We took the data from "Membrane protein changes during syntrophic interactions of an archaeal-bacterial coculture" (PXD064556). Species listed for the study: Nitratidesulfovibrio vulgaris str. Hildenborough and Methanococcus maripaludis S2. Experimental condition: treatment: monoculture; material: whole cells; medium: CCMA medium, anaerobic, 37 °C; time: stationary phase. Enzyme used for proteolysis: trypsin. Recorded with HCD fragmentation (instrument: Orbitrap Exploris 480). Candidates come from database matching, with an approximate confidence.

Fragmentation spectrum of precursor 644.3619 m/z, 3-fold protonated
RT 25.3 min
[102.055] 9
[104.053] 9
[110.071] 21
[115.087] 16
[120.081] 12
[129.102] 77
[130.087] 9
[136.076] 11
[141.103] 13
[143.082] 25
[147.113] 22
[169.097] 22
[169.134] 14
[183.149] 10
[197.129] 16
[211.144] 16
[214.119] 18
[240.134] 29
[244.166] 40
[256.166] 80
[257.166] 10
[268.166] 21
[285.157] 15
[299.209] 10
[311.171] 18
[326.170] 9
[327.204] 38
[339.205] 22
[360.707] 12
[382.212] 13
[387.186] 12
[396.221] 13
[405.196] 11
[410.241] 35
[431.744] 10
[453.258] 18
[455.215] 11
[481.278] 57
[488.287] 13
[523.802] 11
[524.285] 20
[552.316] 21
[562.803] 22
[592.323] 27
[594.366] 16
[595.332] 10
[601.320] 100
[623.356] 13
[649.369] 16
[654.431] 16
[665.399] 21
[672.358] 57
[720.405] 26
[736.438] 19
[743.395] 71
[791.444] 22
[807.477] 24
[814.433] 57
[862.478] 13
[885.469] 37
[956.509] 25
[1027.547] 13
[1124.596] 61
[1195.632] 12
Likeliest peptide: AAIAPVAAAAPAAAAAAPVEEK (confident)
Formula: C86H143N23O27
Precursor error: +5.9 ppm
Matched intensity: 75%
Cleavages seen: 16 of 21
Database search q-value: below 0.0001
Protein match: Large ribosomal subunit protein P1 (P1, Q6M0L2)
Location: 57-78
Protein's organism: Methanococcus maripaludis
Precursor neutral mass: 1930.064 Da
Residues the ladder does not order: P5-A7, P18-V19
Assignments: 147.113 is y1+; 405.196 is y3+; 601.320 is y5+; 672.358 is y6+; 743.395 is y7+; 814.433 is y8+; 885.469 is y9+; 956.509 is y10+; 1027.547 is y11+; 1124.596 is y12+; 562.803 is y12++; 1195.632 is y13+; 143.082 is b2+; 256.166 is b3+; 327.204 is b4+; 594.366 is b7+; 665.399 is b8+; 736.438 is b9+; 807.477 is b10+; 129.102 is y1-H2O+; 130.087 is y1-NH3+; 387.186 is y3-H2O+; 115.087 is a2+; 299.209 is a4+; 141.103 is int AP-CO; 169.097 is int AP; 169.134 is int PV-CO; 197.129 is int PV; 214.119 is int AAA; 240.134 is int AAP; 268.166 is int APV; 285.157 is int AAAA; 311.171 is int AAAP; 326.170 is int PVE; 339.205 is int APVA; 382.212 is int PAAAA; 410.241 is int PVAAA; 455.215 is int PVEE; 481.278 is int PVAAAA; 102.055 is imm E